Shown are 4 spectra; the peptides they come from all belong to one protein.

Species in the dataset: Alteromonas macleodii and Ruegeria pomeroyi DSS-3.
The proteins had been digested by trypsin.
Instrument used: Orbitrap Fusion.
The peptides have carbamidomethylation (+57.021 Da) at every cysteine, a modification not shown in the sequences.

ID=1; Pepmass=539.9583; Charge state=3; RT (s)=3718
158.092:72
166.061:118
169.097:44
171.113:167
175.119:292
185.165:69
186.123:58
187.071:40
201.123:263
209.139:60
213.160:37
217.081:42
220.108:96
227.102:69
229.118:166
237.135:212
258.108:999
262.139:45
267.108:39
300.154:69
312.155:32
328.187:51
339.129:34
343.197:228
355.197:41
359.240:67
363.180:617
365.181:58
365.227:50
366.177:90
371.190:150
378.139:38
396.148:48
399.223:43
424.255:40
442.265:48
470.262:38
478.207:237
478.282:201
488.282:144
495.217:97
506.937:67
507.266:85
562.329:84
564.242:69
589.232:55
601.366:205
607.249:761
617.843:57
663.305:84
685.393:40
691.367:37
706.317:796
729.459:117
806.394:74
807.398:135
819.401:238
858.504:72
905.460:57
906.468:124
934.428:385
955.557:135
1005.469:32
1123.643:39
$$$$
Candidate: VHEEPAPEKLEALR [99%]
Peak identities:
y1-NH3 158.092
y1 175.119
a2 209.139
b2 237.135
internal PEK 355.197
y3 359.240
b3 366.177
internal HEE-H2O 378.139
internal HEE 396.148
internal KLEA 442.265
y8²⁺ 478.282
y4 488.282
b4 495.217
y13³⁺ 506.937
y10²⁺ 562.329
y5 601.366
y11-H2O²⁺ 617.843
b6 663.305
y12²⁺ 691.367
y6 729.459
y7 858.504
y8 955.557
y10 1123.643
Likely also present: AADLVEDGMR [z=2] - b3 258.108, y3 363.180, b4 371.190, b5 470.262, y4 478.207, y5 607.249, y6 706.317, y7 819.401, y8 934.428, y9 1005.469

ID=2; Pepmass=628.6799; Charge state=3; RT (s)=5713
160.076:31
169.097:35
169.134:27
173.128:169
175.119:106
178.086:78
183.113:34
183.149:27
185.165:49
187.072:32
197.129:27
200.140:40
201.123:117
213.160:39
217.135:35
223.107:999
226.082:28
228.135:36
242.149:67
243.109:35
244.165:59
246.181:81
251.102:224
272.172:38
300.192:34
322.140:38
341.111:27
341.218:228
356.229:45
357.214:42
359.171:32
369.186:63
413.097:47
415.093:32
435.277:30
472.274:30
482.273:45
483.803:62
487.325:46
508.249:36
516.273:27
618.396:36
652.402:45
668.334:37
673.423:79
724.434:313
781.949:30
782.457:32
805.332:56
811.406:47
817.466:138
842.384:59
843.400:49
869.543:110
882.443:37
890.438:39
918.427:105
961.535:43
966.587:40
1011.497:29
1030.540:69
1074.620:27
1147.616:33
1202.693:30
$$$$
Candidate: SYADPDRLPPVSVLQVK [99%]
Peak identities:
internal PV-CO 169.134
internal VL-CO 185.165
internal AD 187.072
internal PV 197.129
internal QV-CO 200.140
internal VL 213.160
a2 223.107
internal QV 228.135
internal LQ 242.149
y4²⁺ 244.165
y2 246.181
b2 251.102
internal SVL 300.192
b3 322.140
internal VLQ 341.218
y3-H2O 356.229
y3-NH3 357.214
internal PDR 369.186
y8²⁺ 435.277
internal PDRL 482.273
y9²⁺ 483.803
y4 487.325
b9²⁺ 508.249
y11²⁺ 618.396
y6 673.423
y13²⁺ 724.434
y14²⁺ 781.949
y14²⁺+i 782.457
b15-NH3²⁺ 811.406
y15²⁺ 817.466
y8 869.543
a8 890.438
b8 918.427
y9 966.587

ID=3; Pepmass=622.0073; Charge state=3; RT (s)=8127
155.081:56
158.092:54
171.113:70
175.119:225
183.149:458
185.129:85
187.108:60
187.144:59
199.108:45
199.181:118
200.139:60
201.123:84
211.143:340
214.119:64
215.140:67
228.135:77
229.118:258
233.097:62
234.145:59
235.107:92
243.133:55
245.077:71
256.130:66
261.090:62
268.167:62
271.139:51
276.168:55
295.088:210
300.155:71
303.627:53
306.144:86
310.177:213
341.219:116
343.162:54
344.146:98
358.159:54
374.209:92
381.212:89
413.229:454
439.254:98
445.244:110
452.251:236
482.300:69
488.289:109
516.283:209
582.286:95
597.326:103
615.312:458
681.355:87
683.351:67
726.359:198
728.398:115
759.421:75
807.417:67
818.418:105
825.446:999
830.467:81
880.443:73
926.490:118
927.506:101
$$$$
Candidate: TGPLLDEVLTPLYAAYK [99%]
Peak identities:
internal GP 155.081
internal TP-CO 171.113
internal PL-CO 183.149
internal LT-CO 187.144
internal TP 199.108
internal LD-CO 201.123
internal PL 211.143
internal LT 215.140
a3 228.135
internal LD 229.118
internal YA 235.107
internal DE 245.077
b3 256.130
internal GPL 268.167
internal YAA 306.144
y2 310.177
internal DEV 344.146
internal LDE 358.159
internal PLY 374.209
y3 381.212
y7²⁺ 413.229
internal PLLD 439.254
internal PLYA 445.244
y4 452.251
b5 482.300
internal PLYAA 516.283
b6 597.326
y5 615.312
y12-NH3²⁺ 683.351
b7 726.359
y6 728.398
b8-H2O 807.417
b8 825.446
y8 926.490

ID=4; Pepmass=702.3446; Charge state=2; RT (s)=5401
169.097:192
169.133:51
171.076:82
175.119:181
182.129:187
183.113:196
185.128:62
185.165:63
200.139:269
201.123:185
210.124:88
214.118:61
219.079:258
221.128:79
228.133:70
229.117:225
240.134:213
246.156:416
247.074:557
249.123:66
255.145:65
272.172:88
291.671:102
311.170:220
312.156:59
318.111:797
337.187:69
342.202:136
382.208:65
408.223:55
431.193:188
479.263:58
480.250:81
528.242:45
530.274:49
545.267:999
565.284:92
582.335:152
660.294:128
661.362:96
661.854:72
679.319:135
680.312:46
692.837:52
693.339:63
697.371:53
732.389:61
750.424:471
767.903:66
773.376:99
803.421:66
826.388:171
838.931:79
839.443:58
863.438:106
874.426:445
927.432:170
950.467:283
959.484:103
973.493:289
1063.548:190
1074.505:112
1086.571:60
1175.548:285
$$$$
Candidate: DMALVTIDPSDAR [99%]
Peak identities:
y1 175.119
internal VT-H2O 183.113
internal AL 185.128
internal VT 201.123
a2 219.079
internal ID 229.117
y2 246.156
b2 247.074
b3 318.111
b4 431.193
y5-NH3 528.242
y5 545.267
y6 660.294
p-H2O²⁺ 693.339
y7 773.376
y8 874.426
y9 973.493
y10 1086.571

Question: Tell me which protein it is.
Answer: Ribonuclease R (rnr, Q5LN82, Ruegeria pomeroyi).

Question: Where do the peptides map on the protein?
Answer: SYADPDRLPPVSVLQVK (59-75), DMALVTIDPSDAR (254-266), TGPLLDEVLTPLYAAYK (391-407), VHEEPAPEKLEALR (477-490).

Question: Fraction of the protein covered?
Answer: 61 of 752 residues; coverage 8%.